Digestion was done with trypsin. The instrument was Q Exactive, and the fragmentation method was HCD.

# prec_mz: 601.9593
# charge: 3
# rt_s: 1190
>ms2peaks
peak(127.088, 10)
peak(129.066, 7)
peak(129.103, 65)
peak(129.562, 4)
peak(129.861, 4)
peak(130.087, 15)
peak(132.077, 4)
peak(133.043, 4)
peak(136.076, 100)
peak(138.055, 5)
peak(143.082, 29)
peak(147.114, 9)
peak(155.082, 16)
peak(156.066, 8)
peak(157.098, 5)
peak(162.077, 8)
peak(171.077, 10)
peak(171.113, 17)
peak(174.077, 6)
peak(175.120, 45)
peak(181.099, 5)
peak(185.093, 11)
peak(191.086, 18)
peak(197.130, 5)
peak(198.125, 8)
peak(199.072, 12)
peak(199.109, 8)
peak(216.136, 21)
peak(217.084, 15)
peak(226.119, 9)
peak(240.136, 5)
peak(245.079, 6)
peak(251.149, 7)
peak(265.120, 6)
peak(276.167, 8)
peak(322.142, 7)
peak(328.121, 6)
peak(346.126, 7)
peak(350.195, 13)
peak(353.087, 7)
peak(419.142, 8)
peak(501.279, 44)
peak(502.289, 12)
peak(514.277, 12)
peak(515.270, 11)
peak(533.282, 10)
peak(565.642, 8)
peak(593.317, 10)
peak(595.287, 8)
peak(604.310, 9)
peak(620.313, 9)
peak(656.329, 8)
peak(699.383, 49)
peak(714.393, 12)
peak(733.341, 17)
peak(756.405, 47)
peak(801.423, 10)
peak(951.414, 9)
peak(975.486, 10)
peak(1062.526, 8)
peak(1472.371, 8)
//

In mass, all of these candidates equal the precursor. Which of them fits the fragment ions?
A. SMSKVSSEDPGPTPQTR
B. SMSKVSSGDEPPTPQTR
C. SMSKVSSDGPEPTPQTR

Final answer: A, SMSKVSSEDPGPTPQTR. The b and y ions that match come to 9 for A, 7 for B and 7 for C.

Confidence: 0.99
Interpreted peaks: 175.12 y1 | 191.09 a2 | 276.17 y2 | 350.20 y6^2 | 419.14 int. SSED | 501.28 y4 | 515.27 b5-H2O | 533.28 b5 | 620.31 b6 | 699.38 y6 | 756.41 y7 | 951.41 b9